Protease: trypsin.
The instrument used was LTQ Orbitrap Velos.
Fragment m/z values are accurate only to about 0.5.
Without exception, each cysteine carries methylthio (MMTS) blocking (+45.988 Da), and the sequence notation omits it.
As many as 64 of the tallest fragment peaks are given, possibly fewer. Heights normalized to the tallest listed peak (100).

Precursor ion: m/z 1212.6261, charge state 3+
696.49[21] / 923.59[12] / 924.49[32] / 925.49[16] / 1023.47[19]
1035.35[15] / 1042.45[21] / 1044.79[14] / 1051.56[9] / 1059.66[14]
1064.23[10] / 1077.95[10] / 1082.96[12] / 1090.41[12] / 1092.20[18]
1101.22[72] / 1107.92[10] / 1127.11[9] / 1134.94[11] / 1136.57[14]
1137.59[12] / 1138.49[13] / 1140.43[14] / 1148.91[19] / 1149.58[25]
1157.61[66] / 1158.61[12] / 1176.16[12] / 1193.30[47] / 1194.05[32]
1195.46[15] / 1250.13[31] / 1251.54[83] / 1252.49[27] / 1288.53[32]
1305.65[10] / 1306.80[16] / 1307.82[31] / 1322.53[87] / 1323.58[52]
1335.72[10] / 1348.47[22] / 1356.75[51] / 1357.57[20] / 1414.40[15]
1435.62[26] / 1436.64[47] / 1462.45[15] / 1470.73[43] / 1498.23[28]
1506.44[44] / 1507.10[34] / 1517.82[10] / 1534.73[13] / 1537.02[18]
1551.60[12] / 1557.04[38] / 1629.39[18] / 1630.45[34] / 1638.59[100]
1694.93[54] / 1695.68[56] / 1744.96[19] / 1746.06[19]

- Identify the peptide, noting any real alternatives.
  VASYLGEVLEDNPDKLTENLLANNVDLATYITK
Match probability: 99%

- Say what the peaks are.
  924.49 y8 | 925.49 y8 M+1 | 1023.47 y9 | 1044.79 b19++ | 1101.22 b20++ | 1127.11 y30+++ | 1148.91 b21-NH3++ or b21-H2O++ | 1157.61 b21++ | 1193.30 b22++ | 1250.13 b23++ | 1251.54 y11 | 1252.49 y11 M+1 | 1288.53 y23++ | 1322.53 y12 | 1323.58 y12 M+1 | 1356.75 b25++ | 1414.40 b26++ | 1435.62 y13 | 1470.73 b27++ | 1506.44 b28++ | 1551.60 y28++ | 1557.04 b29++ | 1629.39 b30-H2O++ | 1638.59 b30++ | 1694.93 b31++

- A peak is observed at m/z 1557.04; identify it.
  The signal at m/z 1557.04 is annotated b29++: the first 29 residues (VASYLGEVLEDNPDKLTENLLANNVDLAT), charge 2+.

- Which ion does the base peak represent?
  m/z 1638.59 is labelled b30++, which refers to the first 30 residues (VASYLGEVLEDNPDKLTENLLANNVDLATY), charge 2+.